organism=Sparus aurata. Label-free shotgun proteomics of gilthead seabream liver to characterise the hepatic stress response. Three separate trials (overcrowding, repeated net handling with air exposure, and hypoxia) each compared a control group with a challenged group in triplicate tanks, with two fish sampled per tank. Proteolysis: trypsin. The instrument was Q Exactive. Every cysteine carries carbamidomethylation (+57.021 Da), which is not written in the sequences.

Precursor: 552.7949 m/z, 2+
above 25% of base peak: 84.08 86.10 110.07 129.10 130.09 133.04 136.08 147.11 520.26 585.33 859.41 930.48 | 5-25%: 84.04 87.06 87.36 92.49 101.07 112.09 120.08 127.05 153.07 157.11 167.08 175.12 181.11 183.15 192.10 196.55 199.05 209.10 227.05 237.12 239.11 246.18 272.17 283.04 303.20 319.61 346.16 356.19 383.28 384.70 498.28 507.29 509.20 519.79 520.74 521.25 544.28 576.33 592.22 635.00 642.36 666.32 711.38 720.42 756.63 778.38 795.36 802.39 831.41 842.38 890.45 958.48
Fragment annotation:
* 84.08 = Imm-K-NH3
* 86.10 = Imm-L/I
* 112.09 = Imm-R-NH3
* 129.10 = y1-H2O+
* 130.09 = y1-NH3+
* 133.04 = Imm-C(cam)
* 147.11 = y1+
* 246.18 = y2+
* 303.20 = y3+
* 383.28 = b3+
* 520.26 = y5+
* 544.28 = parent-NH3++
* 585.33 = b5+
* 642.36 = b6+
* 802.39 = b7+
* 831.41 = a8+
* 842.38 = b8-NH3+
* 859.41 = b8+
* 930.48 = a9+
* 958.48 = b9+
Peptide: RLISDGCGVK [secure]
Formula: C45H81N15O15S | Calculated monoisotopic mass: 1103.5757 Da | Mass error: -0.4 ppm | Share of listed intensity explained: 59% | Backbone bonds with an ion: 6 of 9 | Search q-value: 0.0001 | Protein match: Ribosomal protein L10 (RPL10L, A0A671XXB7) | Location: 189-198 | Neutral mass: 1103.575 Da | Order not shown by the fragments: R1-I3, S4-D5